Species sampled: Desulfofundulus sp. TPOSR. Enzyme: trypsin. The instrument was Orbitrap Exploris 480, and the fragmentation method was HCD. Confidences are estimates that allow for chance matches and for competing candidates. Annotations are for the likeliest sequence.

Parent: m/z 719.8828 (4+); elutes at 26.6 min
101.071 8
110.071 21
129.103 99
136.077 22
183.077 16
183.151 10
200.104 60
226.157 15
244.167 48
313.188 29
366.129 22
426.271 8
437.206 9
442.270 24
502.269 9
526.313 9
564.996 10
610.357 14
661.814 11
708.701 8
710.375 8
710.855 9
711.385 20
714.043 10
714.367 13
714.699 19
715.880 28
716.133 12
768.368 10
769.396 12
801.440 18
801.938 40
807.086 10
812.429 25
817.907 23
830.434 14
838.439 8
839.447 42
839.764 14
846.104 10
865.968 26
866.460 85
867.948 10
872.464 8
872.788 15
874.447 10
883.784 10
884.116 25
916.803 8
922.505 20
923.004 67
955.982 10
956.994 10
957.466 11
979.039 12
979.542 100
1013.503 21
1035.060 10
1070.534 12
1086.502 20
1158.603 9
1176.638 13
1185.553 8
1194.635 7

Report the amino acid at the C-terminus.
K, lysine.

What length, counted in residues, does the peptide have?
26 residues long.

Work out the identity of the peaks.
244.167 y2, 711.385 y7, 1086.502 y10, 1185.553 y11, 661.814 y12^2+, 768.368 y14^2+, 817.907 y15^2+, 874.447 y16^2+, 955.982 y17^2+, 1013.503 y18^2+, 812.429 y22^3+, 883.784 y24^3+, 916.803 y25^3+, 442.270 b4, 610.357 b6, 426.271 b8^2+, 129.103 y1-H2O, 226.157 y2-H2O, 313.188 internal VVN, 110.071 Imm-H, 136.077 Imm-Y, 884.116 y24^3+ 13C

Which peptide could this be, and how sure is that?
1) KVVDPAKIDYLVVNHVEMDHSGSVPK - very strong, 99%

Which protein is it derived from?
Flavorubredoxin (SAMN02745219_01640, A0A1M6G5M6, Desulfofundulus thermosubterraneus), residues 64 to 89.

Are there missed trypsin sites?
Total missed: 2 (after K1 and K7).

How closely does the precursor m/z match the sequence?
+4.1 ppm, based on a calculated m/z of 719.8798.

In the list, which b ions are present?
b4, b6 and b8.